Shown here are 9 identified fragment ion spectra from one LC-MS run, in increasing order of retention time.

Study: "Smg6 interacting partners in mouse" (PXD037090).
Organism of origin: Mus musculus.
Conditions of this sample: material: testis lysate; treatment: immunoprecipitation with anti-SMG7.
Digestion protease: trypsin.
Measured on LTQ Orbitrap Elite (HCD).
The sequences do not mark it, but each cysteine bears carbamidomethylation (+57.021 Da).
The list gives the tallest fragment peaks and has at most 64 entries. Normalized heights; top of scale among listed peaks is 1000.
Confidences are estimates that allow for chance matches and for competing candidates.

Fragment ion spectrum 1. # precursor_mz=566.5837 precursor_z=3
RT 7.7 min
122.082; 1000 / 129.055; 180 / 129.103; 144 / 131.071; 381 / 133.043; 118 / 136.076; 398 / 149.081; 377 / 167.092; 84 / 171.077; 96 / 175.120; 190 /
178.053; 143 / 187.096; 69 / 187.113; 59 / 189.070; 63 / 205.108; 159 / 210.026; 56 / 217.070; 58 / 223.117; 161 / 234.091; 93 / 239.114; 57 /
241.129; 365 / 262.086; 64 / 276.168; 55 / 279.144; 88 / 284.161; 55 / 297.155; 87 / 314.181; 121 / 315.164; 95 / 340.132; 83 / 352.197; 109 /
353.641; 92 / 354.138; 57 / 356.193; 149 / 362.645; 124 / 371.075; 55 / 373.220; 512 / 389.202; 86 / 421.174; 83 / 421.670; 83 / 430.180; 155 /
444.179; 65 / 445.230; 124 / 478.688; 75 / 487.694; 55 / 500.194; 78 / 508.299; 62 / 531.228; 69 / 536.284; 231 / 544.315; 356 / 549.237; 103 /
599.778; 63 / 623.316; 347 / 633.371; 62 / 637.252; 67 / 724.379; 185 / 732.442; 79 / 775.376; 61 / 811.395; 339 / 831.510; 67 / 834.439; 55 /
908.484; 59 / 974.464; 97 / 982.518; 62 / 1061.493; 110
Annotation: 175.120 (y1 +R), 276.168 (y2 +T), 373.220 (y3 +P), 187.113 (y3 2+), 536.284 (y4 +Y), 623.316 (y5 +S), 811.395 (y7 +ST), 974.464 (y8 +Y), 1061.493 (y9 +S), 599.778 (y10 2+ +H), 262.086 (b2 +CT), 500.194 (b4 +TH), 637.252 (b5 +H), 362.645 (b6 2+ +S), 444.179 (b7 2+ +Y), 487.694 (b8 2+ +S), 356.193 (y3-NH3), 353.641 (b6-H2O 2+), 478.688 (b8-H2O 2+), 133.043 (a1), 234.091 (a2), 136.076 (imm. Y)
Shortlist:
1. CTTHHSYSTSYPTR [99%]
Mods: only the fixed ones
Error: +1.7 ppm
Protein: Coiled-coil domain-containing protein 54 (Ccdc54, Q9DAL3)
Position in protein: 35-48
Protein's organism: Mus musculus
Neutral mass: 1696.729 Da

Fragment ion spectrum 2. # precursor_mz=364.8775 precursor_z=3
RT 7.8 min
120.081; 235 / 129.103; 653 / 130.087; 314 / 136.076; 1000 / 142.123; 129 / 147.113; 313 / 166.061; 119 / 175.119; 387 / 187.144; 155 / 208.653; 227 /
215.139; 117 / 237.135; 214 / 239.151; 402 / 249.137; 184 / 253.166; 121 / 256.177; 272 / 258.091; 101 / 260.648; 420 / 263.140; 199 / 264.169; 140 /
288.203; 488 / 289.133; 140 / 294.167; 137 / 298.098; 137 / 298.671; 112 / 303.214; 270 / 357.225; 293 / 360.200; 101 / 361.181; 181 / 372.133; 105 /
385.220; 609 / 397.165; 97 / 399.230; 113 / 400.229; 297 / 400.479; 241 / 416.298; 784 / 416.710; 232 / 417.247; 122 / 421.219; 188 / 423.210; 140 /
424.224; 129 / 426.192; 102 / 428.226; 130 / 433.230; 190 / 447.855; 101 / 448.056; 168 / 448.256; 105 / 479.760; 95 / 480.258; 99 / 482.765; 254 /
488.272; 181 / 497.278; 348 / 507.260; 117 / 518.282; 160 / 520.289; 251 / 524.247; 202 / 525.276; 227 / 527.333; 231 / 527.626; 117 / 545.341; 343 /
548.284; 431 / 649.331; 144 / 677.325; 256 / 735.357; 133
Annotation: 147.113 (y1 +K), 303.214 (y2 +R), 416.298 (y3 +L), 208.653 (y3 2+), 545.341 (y4 +E), 497.278 (y7 2+ +REY), 256.177 (b2 +VR), 385.220 (b3 +E), 548.284 (b4 +Y), 677.325 (b5 +E), 129.103 (y1-H2O), 130.087 (y1-NH3), 527.333 (y4-H2O), 264.169 (y4-H2O 2+), 488.272 (y7-H2O 2+), 239.151 (b2-NH3), 357.225 (a3), 520.289 (a4), 649.331 (a5), 136.076 (imm. Y)
Shortlist:
1. VREYELRK [99%]
Mods: none
Error: +1.8 ppm
Protein: Large ribosomal subunit protein uL5 (Rpl11, Q9CXW4)
Position in protein: 89-96
Protein's organism: Mus musculus
Neutral mass: 1091.611 Da

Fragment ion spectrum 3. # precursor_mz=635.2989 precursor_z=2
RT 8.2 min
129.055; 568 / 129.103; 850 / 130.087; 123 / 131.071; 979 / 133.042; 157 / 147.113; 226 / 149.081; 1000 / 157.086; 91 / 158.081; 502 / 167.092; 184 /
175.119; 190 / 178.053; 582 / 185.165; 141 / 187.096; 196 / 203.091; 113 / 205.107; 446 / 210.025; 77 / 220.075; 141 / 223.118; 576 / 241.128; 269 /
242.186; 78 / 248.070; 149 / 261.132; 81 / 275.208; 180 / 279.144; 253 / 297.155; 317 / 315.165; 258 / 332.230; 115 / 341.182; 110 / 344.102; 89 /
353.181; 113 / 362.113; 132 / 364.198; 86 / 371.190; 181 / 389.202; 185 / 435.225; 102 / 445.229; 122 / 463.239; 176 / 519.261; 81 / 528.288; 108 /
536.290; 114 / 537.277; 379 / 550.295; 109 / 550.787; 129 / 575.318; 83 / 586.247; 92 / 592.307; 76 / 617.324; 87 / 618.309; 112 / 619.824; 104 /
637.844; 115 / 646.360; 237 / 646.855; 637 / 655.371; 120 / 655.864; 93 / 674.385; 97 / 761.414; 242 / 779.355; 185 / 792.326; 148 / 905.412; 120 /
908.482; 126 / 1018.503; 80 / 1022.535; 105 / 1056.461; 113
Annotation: 147.113 (y1 +K), 275.208 (y2 +K), 332.230 (y3 +G), 575.318 (y5 +QD), 674.385 (y6 +V), 761.414 (y7 +S), 908.482 (y8 +F), 1022.535 (y9 +N), 248.070 (b2 +CS), 362.113 (b3 +N), 129.103 (y1-H2O), 130.087 (y1-NH3), 344.102 (b3-H2O), 133.042 (a1), 220.075 (a2)
Shortlist:
1. CSNFSVQDGKK [90%]
Mods: only the fixed ones
Error: +1.0 ppm
Protein: Meiosis-specific coiled-coil domain-containing protein MEIOC (Meioc, A2AG06)
Position in protein: 347-357
Protein's organism: Mus musculus
Neutral mass: 1268.583 Da

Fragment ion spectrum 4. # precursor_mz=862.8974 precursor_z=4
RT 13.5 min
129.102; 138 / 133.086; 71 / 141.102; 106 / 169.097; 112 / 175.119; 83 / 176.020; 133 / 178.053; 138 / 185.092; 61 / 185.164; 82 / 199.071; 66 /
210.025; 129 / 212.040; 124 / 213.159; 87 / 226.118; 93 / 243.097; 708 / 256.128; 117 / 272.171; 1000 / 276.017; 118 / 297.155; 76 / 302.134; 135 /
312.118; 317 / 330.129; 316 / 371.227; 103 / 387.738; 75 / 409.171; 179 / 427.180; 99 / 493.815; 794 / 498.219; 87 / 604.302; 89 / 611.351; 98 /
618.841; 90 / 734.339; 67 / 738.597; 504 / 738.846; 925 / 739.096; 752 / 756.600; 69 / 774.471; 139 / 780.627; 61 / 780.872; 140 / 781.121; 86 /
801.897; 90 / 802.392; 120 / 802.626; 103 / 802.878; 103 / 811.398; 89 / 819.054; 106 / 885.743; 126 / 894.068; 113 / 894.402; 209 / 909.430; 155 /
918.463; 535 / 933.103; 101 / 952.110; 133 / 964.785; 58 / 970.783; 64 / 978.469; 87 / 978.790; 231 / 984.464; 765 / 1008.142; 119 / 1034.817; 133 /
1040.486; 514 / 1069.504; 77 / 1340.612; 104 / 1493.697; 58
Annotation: 175.119 (y1 +R), 272.171 (y2 +P), 611.351 (y5 +PLE), 618.841 (y10 2+), 819.054 (y21 3+), 885.743 (y23 3+ +AE), 909.430 (y24 3+ +A), 933.103 (y25 3+ +A), 952.110 (y26 3+ +G), 984.464 (y27 3+ +P), 1008.142 (y28 3+ +A), 1040.486 (y29 3+ +P), 1069.504 (y30 3+ +S), 243.097 (b2 +(ac)-AE), 330.129 (b3 +S), 427.180 (b4 +P), 498.219 (b5 +A), 312.118 (b3-H2O), 409.171 (b4-H2O), 302.134 (a3), 141.102 (int. PA-CO), 169.097 (int. PA), 185.092 (int. SP), 226.118 (int. APG), 256.128 (int. SPA), 297.155 (int. APGA)
Shortlist:
1. (ac)-AESPAPGAAAESCGEEQERGGERRPSEPLEPR [90%]
Mods: acetylation on the N-terminus
Error: -3.0 ppm
Neutral mass: 3447.560 Da

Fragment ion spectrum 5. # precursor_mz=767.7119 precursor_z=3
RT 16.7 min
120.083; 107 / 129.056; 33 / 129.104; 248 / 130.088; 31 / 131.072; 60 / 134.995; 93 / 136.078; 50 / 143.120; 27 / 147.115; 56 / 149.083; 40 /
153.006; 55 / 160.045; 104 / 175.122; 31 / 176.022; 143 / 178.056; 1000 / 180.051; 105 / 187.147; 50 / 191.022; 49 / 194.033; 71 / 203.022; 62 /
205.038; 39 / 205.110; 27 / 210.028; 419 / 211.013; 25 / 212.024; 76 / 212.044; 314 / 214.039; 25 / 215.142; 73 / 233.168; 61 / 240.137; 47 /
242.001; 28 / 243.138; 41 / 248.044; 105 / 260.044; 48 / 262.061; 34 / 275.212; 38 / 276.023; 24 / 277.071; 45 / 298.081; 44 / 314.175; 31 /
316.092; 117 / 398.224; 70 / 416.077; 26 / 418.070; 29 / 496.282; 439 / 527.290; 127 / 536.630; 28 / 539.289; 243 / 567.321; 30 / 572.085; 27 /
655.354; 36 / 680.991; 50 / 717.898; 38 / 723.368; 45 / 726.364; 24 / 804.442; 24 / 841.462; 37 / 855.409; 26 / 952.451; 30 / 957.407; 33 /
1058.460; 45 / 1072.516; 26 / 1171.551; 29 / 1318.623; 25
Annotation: 147.115 (y1 +K), 275.212 (y2 +K), 567.321 (y4 +YE), 957.407 (y7 +CDD), 1058.460 (y8 +T), 1171.551 (y9 +L), 1318.623 (y10 +F), 952.451 (y15 2+), 680.991 (y16 3+ +H), 398.224 (b3 +LFH), 726.364 (b6 +AEQ), 855.409 (b7 +E), 129.104 (y1-H2O), 130.088 (y1-NH3), 233.168 (a2), 120.083 (imm. F), 136.078 (imm. Y)
Shortlist:
1. LFHAEQEKFLTCDDYEKK [90%]
Mods: only the fixed ones
Error: +15.4 ppm
Protein: Inositol 1,4,5-trisphosphate-gated calcium channel ITPR2 (Itpr2, Q9Z329)
Position in protein: 242-259
Protein's organism: Mus musculus
Neutral mass: 2300.114 Da

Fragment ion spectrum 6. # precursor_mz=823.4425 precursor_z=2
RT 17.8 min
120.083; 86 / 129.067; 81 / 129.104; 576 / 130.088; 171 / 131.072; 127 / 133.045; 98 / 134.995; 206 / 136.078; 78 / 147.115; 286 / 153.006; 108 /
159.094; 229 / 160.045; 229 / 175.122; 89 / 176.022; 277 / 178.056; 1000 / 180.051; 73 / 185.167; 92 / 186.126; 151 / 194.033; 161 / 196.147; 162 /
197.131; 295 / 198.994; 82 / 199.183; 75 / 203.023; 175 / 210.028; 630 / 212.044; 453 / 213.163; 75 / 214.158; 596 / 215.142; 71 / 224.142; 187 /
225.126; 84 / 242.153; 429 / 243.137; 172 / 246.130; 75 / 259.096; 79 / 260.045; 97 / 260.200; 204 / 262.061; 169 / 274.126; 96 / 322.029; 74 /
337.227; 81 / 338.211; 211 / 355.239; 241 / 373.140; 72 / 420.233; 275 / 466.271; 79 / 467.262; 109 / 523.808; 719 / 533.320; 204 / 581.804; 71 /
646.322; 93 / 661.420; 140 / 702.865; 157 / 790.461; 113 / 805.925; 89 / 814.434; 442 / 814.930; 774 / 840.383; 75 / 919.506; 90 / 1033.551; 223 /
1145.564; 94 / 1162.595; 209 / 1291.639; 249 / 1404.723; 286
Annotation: 147.115 (y1 +K), 260.200 (y2 +I), 420.233 (y3 +C), 533.320 (y4 +L), 661.420 (y5 +K), 790.461 (y6 +E), 919.506 (y7 +E), 1033.551 (y8 +N), 1162.595 (y9 +E), 581.804 (y9 2+), 1291.639 (y10 +E), 646.322 (y10 2+), 1404.723 (y11 +L), 702.865 (y11 2+), 242.153 (b2 +QL), 355.239 (b3 +L), 129.104 (y1-H2O), 130.088 (y1-NH3), 1145.564 (y9-NH3), 224.142 (b2-H2O), 225.126 (b2-NH3), 337.227 (b3-H2O), 338.211 (b3-NH3), 466.271 (b4-H2O), 467.262 (b4-NH3), 214.158 (a2), 814.434 (prec-H2O 2+), 814.930 (prec-NH3 2+), 215.142 (int. LE-CO), 243.137 (int. LE), 246.130 (int. LC-CO), 259.096 (int. EE), 274.126 (int. LC), 373.140 (int. EEN), 133.045 (imm. C(cam))
Shortlist:
1. QLLEENEEKLCIK [90%]
Mods: only the fixed ones
Error: +18.9 ppm
Protein: Inositol 1,4,5-trisphosphate-gated calcium channel ITPR1 (Itpr1, P11881)
Position in protein: 1661-1673
Protein's organism: Mus musculus
Neutral mass: 1644.870 Da

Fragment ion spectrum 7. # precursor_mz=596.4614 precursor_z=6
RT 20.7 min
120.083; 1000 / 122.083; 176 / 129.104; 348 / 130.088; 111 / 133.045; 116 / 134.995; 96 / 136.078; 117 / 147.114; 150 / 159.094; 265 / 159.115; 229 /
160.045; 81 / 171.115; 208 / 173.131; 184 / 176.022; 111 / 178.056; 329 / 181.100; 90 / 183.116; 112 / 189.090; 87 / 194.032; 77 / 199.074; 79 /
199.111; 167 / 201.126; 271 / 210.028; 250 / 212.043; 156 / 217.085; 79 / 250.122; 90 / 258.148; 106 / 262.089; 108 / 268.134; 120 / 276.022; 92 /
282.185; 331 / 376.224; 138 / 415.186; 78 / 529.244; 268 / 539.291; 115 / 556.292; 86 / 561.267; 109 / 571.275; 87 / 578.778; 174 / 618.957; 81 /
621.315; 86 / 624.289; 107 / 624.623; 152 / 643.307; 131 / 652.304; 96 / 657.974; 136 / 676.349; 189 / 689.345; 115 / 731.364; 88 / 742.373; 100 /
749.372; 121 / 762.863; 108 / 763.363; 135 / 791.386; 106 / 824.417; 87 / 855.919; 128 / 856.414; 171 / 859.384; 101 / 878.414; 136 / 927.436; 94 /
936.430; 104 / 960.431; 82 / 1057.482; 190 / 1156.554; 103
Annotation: 147.114 (y1 +K), 376.224 (y3 +TQ), 539.291 (y4 +Y), 676.349 (y5 +H), 556.292 (y9 2+), 689.345 (y11 2+ +HE), 762.863 (y12 2+ +M(ox)), 855.919 (y14 2+ +SV), 624.289 (y15 3+ +C), 657.974 (y16 3+ +T), 201.126 (b2 +LS), 129.104 (y1-H2O), 130.088 (y1-NH3), 258.148 (y2-NH3), 183.116 (b2-H2O), 282.185 (b3-H2O), 173.131 (a2), 171.115 (int. PT-CO), 181.100 (int. PT-H2O), 189.090 (int. TS), 199.074 (int. SE-H2O), 199.111 (int. PT), 217.085 (int. SE), 262.089 (int. TC), 415.186 (int. PTSE), 120.083 (imm. F), 133.045 (imm. C(cam)), 136.078 (imm. Y), 159.094 (imm. W), 624.623 (y15 3+ isotope), 763.363 (y12 2+ isotope), 856.414 (y14 2+ isotope)
Shortlist:
1. LSVPTSEWQRGDVFTCSVM(ox)HEALHNHYTQK [90%]
Mods: oxidation on M19
Error: +19.1 ppm
Neutral mass: 3572.725 Da

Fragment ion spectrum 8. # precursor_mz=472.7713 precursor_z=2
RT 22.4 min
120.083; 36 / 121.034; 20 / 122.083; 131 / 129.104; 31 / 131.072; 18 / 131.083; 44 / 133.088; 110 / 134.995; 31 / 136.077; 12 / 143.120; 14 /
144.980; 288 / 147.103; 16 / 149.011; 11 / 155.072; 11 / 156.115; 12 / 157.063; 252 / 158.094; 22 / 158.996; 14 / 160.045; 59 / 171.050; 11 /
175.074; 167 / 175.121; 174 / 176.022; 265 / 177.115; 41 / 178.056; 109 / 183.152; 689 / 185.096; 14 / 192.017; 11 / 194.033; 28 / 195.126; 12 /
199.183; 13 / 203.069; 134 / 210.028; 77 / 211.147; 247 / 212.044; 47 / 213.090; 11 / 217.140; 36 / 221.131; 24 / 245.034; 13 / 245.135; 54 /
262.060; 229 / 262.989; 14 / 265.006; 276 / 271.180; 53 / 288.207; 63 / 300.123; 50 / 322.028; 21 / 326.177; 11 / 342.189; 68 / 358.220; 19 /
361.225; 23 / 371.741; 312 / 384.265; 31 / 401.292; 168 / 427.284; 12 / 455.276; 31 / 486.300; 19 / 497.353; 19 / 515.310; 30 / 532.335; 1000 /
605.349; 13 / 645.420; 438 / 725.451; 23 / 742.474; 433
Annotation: 175.121 (y1 +R), 288.207 (y2 +L), 401.292 (y3 +L), 532.335 (y4 +M), 645.420 (y5 +I), 742.474 (y6 +P), 371.741 (y6 2+), 203.069 (b2 +SD), 300.123 (b3 +P), 158.094 (y1-NH3), 271.180 (y2-NH3), 384.265 (y3-NH3), 515.310 (y4-NH3), 725.451 (y6-NH3), 175.074 (a2), 183.152 (int. PI-CO), 185.096 (int. DP-CO), 211.147 (int. PI), 213.090 (int. DP), 217.140 (int. IM-CO), 245.135 (int. IM), 326.177 (int. DPI), 342.189 (int. PIM), 358.220 (int. IML), 455.276 (int. PIML)
Shortlist:
1. SDPIMLLR [90%]
Mods: none
Error: +12.6 ppm
Protein: Pyruvate dehydrogenase E1 component subunit alpha, testis-specific form, mitochondrial (Pdha2, P35487)
Position in protein: 315-322
Protein's organism: Mus musculus
Neutral mass: 943.528 Da

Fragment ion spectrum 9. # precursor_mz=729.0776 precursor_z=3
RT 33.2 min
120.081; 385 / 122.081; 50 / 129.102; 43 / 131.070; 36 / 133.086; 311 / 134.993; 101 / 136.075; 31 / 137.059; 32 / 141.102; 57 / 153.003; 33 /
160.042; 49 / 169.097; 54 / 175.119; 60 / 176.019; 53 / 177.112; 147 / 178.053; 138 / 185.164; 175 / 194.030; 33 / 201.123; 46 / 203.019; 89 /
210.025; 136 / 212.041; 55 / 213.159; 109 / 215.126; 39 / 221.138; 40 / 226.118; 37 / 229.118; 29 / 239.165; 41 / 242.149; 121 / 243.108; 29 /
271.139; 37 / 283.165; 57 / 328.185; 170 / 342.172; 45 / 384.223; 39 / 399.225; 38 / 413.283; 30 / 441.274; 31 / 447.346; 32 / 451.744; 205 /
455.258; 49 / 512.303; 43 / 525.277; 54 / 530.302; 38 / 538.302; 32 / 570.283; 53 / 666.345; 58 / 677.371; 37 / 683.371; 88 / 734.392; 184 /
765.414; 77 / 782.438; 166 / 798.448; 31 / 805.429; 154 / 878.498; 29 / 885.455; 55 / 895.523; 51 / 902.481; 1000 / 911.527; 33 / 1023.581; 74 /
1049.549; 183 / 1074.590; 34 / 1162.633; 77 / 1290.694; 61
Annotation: 175.119 (y1 +R), 530.302 (y4 +QNL), 677.371 (y5 +F), 734.392 (y6 +G), 805.429 (y7 +A), 902.481 (y8 +P), 451.744 (y8 2+), 1049.549 (y9 +F), 525.277 (y9 2+), 1162.633 (y10 +I), 1290.694 (y11 +Q), 213.159 (b2 +VL), 328.185 (b3 +D), 441.274 (b4 +I), 512.303 (b5 +A), 683.371 (b7 +GN), 782.438 (b8 +V), 895.523 (b9 +I), 1023.581 (b10 +Q), 885.455 (y8-NH3), 666.345 (b7-NH3), 765.414 (b8-NH3), 878.498 (b9-NH3), 185.164 (a2), 141.102 (int. PA-CO), 169.097 (int. PA), 201.123 (int. LD-CO), 226.118 (int. PAG), 229.118 (int. LD), 242.149 (int. IQ), 243.108 (int. QN), 271.139 (int. GNV), 384.223 (int. GNVI), 455.258 (int. NVIQ), 120.081 (imm. F)
Shortlist:
1. VLDIAGNVIQIFPAGFQNLR [99%]
Mods: none
Error: +2.5 ppm
Protein: Leucine-rich repeat-containing protein 69 (Lrrc69, Q9D9Q0)
Position in protein: 203-222
Protein's organism: Mus musculus
Neutral mass: 2184.211 Da